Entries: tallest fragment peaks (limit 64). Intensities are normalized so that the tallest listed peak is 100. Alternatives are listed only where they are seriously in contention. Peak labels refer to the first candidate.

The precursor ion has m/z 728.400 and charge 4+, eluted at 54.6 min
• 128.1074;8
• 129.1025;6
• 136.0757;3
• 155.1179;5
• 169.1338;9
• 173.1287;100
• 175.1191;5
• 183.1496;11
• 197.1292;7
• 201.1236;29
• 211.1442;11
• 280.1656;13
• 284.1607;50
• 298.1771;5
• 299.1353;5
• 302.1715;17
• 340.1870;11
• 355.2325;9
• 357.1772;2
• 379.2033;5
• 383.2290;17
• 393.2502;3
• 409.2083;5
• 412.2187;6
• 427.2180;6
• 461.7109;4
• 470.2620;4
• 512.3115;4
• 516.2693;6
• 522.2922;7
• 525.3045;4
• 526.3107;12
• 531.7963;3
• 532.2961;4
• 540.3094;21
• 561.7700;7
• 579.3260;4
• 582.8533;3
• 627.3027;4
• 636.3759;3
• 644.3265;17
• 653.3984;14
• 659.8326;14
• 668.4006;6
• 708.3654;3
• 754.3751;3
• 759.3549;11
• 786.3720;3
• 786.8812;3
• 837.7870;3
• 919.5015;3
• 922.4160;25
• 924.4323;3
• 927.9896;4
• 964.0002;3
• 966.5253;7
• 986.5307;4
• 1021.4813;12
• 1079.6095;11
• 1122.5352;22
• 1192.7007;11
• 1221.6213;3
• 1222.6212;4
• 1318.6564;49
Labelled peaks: {"175.1191": "y1 +R", "516.2693": "y4 +HGF", "644.3265": "y5 +Q", "759.3549": "y6 +D", "922.4160": "y7 +Y", "461.7109": "y7++", "1021.4813": "y8 +V", "1122.5352": "y9 +T", "561.7700": "y9++", "1318.6564": "y11 +PV", "659.8326": "y11++", "201.1236": "b2 +SI", "302.1715": "b3 +T", "627.3027": "y5-NH3", "284.1607": "b3-H2O", "383.2290": "b4-H2O", "526.3107": "b10-NH3++", "173.1287": "a2", "169.1338": "internal VP-CO", "183.1496": "internal PL-CO", "197.1292": "internal VP", "211.1442": "internal PL", "280.1656": "internal TVP-H2O", "298.1771": "internal TVP", "299.1353": "internal PSN", "340.1870": "internal PLE", "412.2187": "internal PSNI", "427.2180": "internal PLES", "525.3045": "internal PSNIL", "668.4006": "internal PLESIK", "136.0757": "imm Y"}
Plausible peptides:
- SITVPLESIKPSNILPVTVYDQHGFR (0.90)
Mods: none
Matched intensity: 74%
Bonds covered: 10 of 25
Precursor neutral mass: 2909.571 Da

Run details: The sample comes from Homo sapiens. Frag. method: HCD.